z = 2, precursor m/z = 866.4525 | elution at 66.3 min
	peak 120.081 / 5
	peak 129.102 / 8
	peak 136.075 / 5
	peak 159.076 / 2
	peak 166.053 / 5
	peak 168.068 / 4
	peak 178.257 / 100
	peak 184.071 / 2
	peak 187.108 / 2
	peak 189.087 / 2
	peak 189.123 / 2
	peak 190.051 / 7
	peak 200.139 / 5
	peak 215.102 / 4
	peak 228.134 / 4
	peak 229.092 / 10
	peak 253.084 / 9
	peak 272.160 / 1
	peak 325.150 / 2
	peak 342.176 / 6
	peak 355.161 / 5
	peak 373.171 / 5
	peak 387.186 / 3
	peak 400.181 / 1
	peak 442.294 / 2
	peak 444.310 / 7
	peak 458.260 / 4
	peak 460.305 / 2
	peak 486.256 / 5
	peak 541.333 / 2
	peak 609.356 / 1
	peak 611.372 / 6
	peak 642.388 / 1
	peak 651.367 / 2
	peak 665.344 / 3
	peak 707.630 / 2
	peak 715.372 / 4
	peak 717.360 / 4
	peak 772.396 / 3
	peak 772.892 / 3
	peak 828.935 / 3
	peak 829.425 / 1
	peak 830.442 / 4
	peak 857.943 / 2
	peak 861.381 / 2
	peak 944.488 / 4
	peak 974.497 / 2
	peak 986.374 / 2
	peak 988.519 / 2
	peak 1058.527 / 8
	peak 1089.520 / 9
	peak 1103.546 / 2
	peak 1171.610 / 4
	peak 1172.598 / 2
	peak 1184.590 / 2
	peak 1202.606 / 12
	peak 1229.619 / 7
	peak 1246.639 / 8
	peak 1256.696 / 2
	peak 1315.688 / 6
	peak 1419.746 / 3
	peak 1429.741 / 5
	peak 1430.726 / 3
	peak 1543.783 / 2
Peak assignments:
187.108	a(2)
189.123	y(2)
215.102	b(2)
228.134	internal GIG
272.160	internal TGI
342.176	internal INN
355.161	b(4)-H2O
373.171	b(4)
387.186	internal DTGI
400.181	y(4)-NH3
458.260	a(5)
486.256	b(5)
715.372	b(14)²⁺
772.396	b(15)²⁺
772.892	b(15)²⁺ M+1
828.935	b(16)²⁺
857.943	precursor-NH3²⁺
974.497	b(10)
1089.520	b(11)
1171.610	y(11)-H2O
1172.598	y(11)-NH3
1184.590	b(12)-H2O
1202.606	b(12)
1229.619	y(12)-NH3
1246.639	y(12)
1315.688	b(13)
1429.741	b(14)
1543.783	b(15)
Possible peptides:
* VDTGIGMTKADLINNLG, probability 99%
Modified residues: none; Mass error: +1.8 ppm; Matched intensity: 33%; Bond coverage: 10 of 16; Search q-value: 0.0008; Order taken from the database: V1-D2, T3-G4, G6-A10

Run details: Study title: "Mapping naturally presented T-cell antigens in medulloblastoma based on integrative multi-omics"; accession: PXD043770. The sample was sourced from Homo sapiens. Sample details: material: brain tumor tissue; clinical group: medulloblastoma; extract: HLA class II immunoprecipitation (Tü39 and L243). Keep in mind that nobody digested this sample with a protease before measuring it. Run on Orbitrap Fusion Lumos, fragmented with HCD.